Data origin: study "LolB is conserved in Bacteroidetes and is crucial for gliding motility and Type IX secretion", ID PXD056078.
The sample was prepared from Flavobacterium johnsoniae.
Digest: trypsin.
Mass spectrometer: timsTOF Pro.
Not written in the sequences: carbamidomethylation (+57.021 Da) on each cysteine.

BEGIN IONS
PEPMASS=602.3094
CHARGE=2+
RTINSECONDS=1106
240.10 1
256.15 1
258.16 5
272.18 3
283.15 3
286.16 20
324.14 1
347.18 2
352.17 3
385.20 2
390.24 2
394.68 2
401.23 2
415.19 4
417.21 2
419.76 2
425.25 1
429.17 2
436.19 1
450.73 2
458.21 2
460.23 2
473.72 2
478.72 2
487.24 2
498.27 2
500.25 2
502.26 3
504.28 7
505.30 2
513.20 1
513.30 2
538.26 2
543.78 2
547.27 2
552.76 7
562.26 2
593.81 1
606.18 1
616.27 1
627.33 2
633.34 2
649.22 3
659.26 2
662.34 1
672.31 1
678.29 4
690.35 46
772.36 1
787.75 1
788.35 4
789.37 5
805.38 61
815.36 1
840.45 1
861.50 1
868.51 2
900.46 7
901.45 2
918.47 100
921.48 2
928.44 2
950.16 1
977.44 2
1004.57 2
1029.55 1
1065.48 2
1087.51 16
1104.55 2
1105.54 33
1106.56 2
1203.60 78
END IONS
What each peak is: 390.24 y3; 504.28 y4; 633.34 y5; 690.35 y6; 805.38 y7; 918.47 y8; 1104.55 y9; 286.16 b2; 788.35 y7-NH3; 394.68 y7-NH3(2+); 900.46 y8-H2O; 901.45 y8-NH3; 450.73 y8-H2O(2+); 1087.51 y9-NH3; 543.78 y9-H2O(2+); 258.16 a2
Sequence: VWLDGENSRK
Assignment confidence: 99%
Monoisotopic mass: 1202.6044 Da | Precursor error: -0.1 ppm | Intensity explained: 56% | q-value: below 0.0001 | Taxon: Flavobacterium johnsoniae | Neutral mass: 1202.604 Da | Residues whose order the peaks leave open: S8-K10